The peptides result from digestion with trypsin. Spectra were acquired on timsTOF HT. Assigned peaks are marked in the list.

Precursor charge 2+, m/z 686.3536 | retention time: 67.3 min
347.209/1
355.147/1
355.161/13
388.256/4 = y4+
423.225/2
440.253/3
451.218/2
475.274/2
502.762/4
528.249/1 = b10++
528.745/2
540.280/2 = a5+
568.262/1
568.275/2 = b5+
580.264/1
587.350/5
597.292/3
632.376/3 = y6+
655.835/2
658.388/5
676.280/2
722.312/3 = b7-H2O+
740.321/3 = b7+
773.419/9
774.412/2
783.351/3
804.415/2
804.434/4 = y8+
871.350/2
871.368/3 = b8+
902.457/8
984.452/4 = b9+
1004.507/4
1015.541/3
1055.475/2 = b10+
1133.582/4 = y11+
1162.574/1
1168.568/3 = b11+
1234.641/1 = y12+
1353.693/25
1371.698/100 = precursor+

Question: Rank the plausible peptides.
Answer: HTDTLGDMLALGK
Estimated confidence: secure

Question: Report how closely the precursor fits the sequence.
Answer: Expected m/z 686.3505; deviation +4.6 ppm.

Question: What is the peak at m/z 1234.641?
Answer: m/z 1234.641 represents y12+, namely the last 12 residues (TDTLGDMLALGK), charge 1+.

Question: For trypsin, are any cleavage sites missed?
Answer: Missed cleavages: none.

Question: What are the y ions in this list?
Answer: y4, y6, y8, y11 and y12.